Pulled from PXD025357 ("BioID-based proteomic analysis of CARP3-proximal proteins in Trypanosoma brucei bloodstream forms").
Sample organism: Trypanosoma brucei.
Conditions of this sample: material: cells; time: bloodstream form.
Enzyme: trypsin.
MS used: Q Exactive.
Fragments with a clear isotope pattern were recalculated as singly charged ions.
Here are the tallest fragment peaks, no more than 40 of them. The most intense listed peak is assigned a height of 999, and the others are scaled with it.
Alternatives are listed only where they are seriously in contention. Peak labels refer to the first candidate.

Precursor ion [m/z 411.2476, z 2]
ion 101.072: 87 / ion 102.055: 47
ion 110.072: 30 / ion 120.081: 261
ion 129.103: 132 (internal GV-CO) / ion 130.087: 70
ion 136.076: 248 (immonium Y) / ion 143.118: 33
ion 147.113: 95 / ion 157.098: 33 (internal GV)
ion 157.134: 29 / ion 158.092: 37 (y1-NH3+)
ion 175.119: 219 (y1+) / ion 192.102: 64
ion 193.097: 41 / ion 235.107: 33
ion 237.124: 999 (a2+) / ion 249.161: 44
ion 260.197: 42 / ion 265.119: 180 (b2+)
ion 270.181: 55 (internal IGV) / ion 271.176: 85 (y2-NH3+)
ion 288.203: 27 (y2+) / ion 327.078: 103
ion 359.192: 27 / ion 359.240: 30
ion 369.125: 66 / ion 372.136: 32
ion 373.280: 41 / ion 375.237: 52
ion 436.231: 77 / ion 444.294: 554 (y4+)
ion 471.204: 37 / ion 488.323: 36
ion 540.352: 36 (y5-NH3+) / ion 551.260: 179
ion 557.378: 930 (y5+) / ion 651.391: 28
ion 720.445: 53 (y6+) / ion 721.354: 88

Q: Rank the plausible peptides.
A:
#1 TYIGVLR	99%

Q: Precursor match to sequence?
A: Calculated m/z 411.2476 implies an error of -0.1 ppm.